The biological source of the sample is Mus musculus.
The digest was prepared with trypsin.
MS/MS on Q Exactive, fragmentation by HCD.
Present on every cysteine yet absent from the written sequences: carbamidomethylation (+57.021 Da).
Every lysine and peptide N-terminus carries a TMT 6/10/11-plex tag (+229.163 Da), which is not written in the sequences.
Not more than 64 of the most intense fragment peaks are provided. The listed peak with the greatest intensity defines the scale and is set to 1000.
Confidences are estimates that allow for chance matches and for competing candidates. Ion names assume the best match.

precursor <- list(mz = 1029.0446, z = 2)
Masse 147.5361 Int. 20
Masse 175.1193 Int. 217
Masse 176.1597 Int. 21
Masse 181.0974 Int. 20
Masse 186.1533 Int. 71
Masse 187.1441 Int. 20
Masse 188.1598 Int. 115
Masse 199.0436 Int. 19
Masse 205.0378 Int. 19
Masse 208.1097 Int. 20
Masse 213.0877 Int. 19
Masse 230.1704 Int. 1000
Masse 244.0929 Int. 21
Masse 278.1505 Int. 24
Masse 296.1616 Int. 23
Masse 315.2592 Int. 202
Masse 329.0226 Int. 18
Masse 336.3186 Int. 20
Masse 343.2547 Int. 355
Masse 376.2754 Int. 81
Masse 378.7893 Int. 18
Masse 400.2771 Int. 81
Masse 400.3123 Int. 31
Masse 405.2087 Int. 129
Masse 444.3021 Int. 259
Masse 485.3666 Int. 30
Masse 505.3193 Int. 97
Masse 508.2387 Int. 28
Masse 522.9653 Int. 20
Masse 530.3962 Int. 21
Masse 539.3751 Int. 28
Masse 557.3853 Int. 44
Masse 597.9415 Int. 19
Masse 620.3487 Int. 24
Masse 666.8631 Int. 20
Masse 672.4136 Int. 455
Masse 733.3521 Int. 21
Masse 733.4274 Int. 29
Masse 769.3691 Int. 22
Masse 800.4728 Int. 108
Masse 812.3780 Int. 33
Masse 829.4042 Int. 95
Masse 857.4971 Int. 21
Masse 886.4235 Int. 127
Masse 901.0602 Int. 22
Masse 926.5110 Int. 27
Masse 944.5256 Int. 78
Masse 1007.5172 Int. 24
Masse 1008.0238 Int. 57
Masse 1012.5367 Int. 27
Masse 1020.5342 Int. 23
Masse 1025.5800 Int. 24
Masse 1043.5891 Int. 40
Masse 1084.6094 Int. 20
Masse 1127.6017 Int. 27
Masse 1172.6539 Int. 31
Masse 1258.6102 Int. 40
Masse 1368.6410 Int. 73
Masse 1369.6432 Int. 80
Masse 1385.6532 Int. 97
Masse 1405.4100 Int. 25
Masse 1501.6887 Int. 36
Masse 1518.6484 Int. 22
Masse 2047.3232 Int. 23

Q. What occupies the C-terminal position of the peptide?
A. It is arginine (R).

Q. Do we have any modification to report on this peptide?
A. None to report.

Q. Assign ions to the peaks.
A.
175.1193 y1 +R
405.2087 y3 +TE
829.4042 y7
886.4235 y8 +G
1385.6532 y13
343.2547 b1 +L
444.3021 b2 +T
557.3853 b3 +L
672.4136 b4 +D
800.4728 b5 +Q
857.4971 b6 +G
944.5256 b7 +S
1043.5891 b8 +V
812.3780 y7-NH3
1368.6410 y13-NH3
539.3751 b3-H2O
926.5110 b7-H2O
1025.5800 b8-H2O
315.2592 a1
1020.5342 p-NH3^2+
244.0929 int. DQ
278.1505 int. PPT-H2O
296.1616 int. PPT
230.1704 whole tag
1369.6432 y13-NH3 isotope

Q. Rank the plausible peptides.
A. LTLDQGSVQGPPTETER, 0.99

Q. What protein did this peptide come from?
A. Gamma-tubulin complex component 2 (Tubgcp2, Q921G8), residues 778 to 794.

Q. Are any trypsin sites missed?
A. Missed sites: 0.